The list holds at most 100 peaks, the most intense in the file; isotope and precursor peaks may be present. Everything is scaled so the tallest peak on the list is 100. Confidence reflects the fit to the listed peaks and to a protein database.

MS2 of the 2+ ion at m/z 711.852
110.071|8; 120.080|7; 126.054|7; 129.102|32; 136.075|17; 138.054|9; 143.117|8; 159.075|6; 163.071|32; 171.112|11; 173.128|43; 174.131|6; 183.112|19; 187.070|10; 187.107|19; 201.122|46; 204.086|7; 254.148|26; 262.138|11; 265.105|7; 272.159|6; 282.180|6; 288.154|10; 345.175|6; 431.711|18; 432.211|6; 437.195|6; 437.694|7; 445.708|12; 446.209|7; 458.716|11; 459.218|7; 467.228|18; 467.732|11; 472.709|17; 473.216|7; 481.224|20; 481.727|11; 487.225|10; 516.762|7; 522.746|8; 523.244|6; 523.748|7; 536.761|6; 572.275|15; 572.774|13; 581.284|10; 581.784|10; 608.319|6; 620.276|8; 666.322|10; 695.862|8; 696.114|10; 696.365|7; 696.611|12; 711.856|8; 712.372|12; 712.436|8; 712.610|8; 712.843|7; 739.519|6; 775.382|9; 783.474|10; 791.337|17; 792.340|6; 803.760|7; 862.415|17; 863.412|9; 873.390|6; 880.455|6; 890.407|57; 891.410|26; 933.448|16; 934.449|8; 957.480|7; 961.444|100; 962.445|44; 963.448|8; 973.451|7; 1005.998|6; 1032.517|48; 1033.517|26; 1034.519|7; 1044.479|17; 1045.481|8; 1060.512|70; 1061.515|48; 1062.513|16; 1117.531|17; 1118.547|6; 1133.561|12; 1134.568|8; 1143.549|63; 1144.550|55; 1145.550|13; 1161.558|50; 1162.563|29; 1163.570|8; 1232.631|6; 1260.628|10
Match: GENYRGNVAVTVSG
Reliability: confident, 99%
Modifications: none
Molecular formula: C59H95N19O22
Monoisotopic mass: 1421.6899 Da
Matched intensity: 74%
Cleavages seen: 8 of 13
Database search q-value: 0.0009
Residues whose order the peaks leave open: G1-E2, N3-R5, G6-N7, S13-G14
Ion assignments:
  961.444 b9
  1060.512 b10
  1143.549 b11-H2O
  890.407 b8
  1144.550 b11-H2O M+1
  1161.558 b11
  1032.517 a10
  1061.515 b10 M+1
  201.122 int(VT)
  962.445 b9 M+1
  173.128 int(VT-CO)
  163.071 y2
  1162.563 b11 M+1
  891.410 b8 M+1
  1033.517 a10 M+1
  254.148 int(AVT-H2O)
  481.224 b9(2+)
  187.107 int(VS)
  183.112 int(VT-H2O)
  862.415 a8
  136.075 imm. Y
  791.337 b7
  472.709 b9-NH3(2+)
  933.448 a9
  1062.513 b10 M+2
  572.275 b11-H2O(2+)
  1145.550 b11-H2O M+2
  572.774 b11-H2O(2+) M+1
  445.708 b8(2+)
  1133.561 a11
  481.727 b9(2+) M+1
  262.138 y3
  171.112 int(VA)
  581.784 b11(2+) M+1
  581.284 b11(2+)
  187.070 b2
  1260.628 b12
  288.154 int(TVS)
  863.412 a8 M+1
  1134.568 a11 M+1
  963.448 b9 M+2
  934.449 a9 M+1
  620.276 b5
  1163.570 b11 M+2
  143.117 int(VA-CO)
  446.209 b8(2+) M+1
  1034.519 a10 M+2
  272.159 int(AVT)
  345.175 y4-H2O
  437.195 b8-NH3(2+)
  792.340 b7 M+1
  174.131 int(VT-CO) M+1
  159.075 a2
  1232.631 a12

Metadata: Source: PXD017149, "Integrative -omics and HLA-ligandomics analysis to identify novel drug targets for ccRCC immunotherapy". Material from Homo sapiens was analysed. Experimental condition: material: tumor tissue; clinical group: clear cell renal cell carcinoma; extract: HLA class II peptides (Tü39 and L243 immunoprecipitation). The peptides were not produced by a protease digestion step. Spectra were acquired by HCD fragmentation; the instrument was LTQ Orbitrap.